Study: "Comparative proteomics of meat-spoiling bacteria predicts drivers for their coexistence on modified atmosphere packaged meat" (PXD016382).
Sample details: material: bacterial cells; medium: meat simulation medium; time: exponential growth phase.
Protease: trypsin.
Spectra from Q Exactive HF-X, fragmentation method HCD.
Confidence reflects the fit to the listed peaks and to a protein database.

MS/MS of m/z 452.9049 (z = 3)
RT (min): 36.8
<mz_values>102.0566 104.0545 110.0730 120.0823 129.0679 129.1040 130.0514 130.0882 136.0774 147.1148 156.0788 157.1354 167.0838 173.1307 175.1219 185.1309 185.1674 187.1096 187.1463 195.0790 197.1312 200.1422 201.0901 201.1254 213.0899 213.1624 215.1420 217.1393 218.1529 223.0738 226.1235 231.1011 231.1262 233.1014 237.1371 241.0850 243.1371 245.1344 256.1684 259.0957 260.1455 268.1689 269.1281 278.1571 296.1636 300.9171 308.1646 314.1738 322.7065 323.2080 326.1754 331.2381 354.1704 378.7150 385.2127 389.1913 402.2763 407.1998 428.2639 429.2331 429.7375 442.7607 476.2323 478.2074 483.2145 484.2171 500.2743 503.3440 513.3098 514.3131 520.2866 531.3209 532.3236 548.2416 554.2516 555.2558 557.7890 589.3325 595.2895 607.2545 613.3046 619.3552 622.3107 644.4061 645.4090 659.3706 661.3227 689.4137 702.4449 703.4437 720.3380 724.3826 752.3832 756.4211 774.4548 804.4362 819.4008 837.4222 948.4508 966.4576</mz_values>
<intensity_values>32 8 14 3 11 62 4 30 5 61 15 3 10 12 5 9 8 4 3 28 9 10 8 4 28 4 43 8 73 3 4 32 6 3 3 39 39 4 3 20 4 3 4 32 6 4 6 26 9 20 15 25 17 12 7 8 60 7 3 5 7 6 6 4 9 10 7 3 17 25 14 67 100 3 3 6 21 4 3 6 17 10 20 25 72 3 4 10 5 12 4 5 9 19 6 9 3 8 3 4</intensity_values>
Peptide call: LEDDKHVIEMK (0.99)
PTMs: none
Theoretical neutral mass: 1355.6755 Da
Mass error: +12.8 ppm
Bonds covered: 10 of 10
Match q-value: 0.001
Source protein: Large ribosomal subunit protein bL9 (rplI, A0AAW8REQ6)
Protein's organism: Carnobacterium divergens
Fragment annotation: y1-H2O 129.1040, y1 147.1148, a2 215.1420, b2 243.1371, y2 278.1571, immonium E 102.0566, y1-NH3 130.0882, y9(2+) 557.7890, y10(2+) 622.3107, y6 756.4211, y10-H2O(2+) 613.3046, y4 520.2866, immonium H 110.0730, y6(2+) 378.7150, y5 619.3552, immonium M 104.0545, b7 837.4222, y3-H2O 389.1913, y8(2+) 500.2743, y3 407.1998, y7(2+) 442.7607, b6-H2O 720.3380, y2-H2O 260.1455